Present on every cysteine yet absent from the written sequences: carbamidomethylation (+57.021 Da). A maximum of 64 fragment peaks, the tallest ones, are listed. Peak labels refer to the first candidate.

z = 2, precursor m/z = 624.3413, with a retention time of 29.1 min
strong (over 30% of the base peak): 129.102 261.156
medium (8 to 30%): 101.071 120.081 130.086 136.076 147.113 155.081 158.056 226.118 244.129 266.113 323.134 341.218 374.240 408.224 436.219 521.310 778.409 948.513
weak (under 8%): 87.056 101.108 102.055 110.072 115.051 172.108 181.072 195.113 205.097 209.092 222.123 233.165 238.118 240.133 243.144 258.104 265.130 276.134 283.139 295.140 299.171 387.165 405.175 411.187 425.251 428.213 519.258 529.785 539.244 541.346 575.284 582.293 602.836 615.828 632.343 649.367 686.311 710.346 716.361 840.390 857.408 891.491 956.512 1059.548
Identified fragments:
| m/z | ion |
|---|---|
| 147.113 | y1 +K |
| 261.156 | y2 +N |
| 374.240 | y3 +I |
| 521.310 | y4 +F |
| 649.367 | y5 +Q |
| 778.409 | y6 +E |
| 891.491 | y7 +L |
| 948.513 | y8 +G |
| 172.108 | b1 +[Carbamyl]-K |
| 129.102 | y1-H2O |
| 130.086 | y1-NH3 |
| 243.144 | y2-H2O |
| 244.129 | y2-NH3 |
| 632.343 | y5-NH3 |
| 1059.548 | y9-NH3 |
| 529.785 | y9-H2O(2+) |
| 283.139 | b2-NH3 |
| 582.293 | b5-NH3 |
| 710.346 | b6-NH3 |
| 857.408 | b7-NH3 |
| 615.828 | prec-NH3(2+) |
| 299.171 | int. QGL |
| 387.165 | int. EQF-H2O |
| 405.175 | int. EQF |
| 428.213 | int. QGLE |
| 87.056 | Imm-N |
| 101.071 | Imm-Q |
| 101.108 | Imm-K |
| 102.055 | Imm-E |
| 120.081 | Imm-F |
Assignment: [Carbamyl]-KQGLEQFINK
Reliability: 0.99
Molecular formula: C55H90N16O17; Error: +0.8 ppm; Intensity explained: 62%; Cleavages seen: 9 of 9; Protein match: Sorting nexin-3 (SNX3, O60493); Location: 119-128; Residues whose order the peaks leave open: none

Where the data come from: Species: Homo sapiens. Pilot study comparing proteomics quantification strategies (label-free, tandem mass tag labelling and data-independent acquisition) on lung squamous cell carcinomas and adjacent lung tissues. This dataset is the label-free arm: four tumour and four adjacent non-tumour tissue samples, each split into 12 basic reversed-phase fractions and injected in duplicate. Experimental condition: material: lung tissue; clinical group: lung squamous cell carcinoma tumor; method: label-free LC-MS/MS, Q Exactive, basic reversed-phase fractionation; fraction: bRPLC fraction 06. Enzyme used for proteolysis: trypsin. Spectra were acquired by HCD fragmentation.